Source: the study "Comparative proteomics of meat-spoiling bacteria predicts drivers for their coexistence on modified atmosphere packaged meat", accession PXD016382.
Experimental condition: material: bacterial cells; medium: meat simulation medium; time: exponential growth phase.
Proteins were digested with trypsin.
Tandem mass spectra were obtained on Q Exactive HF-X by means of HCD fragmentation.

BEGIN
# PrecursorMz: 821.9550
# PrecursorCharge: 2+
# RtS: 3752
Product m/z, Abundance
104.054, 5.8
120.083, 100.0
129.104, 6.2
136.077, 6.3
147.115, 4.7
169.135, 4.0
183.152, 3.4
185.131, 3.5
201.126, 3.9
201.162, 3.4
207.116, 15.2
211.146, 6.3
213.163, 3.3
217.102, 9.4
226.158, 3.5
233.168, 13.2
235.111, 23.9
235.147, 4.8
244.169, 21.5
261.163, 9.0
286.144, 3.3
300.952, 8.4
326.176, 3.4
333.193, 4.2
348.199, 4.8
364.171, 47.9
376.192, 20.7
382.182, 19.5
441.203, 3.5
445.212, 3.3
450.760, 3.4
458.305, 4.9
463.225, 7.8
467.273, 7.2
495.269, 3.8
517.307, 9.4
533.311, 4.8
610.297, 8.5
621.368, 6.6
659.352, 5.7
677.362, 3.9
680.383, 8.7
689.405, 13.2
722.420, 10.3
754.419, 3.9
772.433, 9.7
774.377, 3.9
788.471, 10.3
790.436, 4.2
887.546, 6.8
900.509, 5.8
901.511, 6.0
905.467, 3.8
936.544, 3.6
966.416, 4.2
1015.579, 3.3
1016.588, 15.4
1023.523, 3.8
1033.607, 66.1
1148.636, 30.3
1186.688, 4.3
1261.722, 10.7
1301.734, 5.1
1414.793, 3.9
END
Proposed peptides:
* FSFLDPTLTYTLPK (99%)
Formula: C80H119N15O22; Calculated mass: 1641.8654 Da; Mass error: +18.3 ppm; Bonds covered: 9 of 13; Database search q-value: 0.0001; Measured neutral mass: 1641.895 Da; Order taken from the database: F1-S2, P6-L8, T11-L12
Peak annotations: 147.115: y1; 244.169: y2; 458.305: y4; 621.368: y5; 722.420: y6; 1033.607: y9; 517.307: y9++; 1148.636: y10; 1261.722: y11; 235.111: b2; 382.182: b3; 495.269: b4; 610.297: b5; 129.104: y1-H2O; 226.158: y2-H2O; 1016.588: y9-NH3; 217.102: b2-H2O; 364.171: b3-H2O; 207.116: a2; 467.273: a4; 183.152: internal-LP-CO; 211.146: internal-LP; 233.168: internal-FL-CO; 261.163: internal-FL; 326.176: internal-LDP; 348.199: internal-SFL; 376.192: internal-FLD; 463.225: internal-SFLD; 677.362: internal-PTLTYT; 120.083: immonium F; 136.077: immonium Y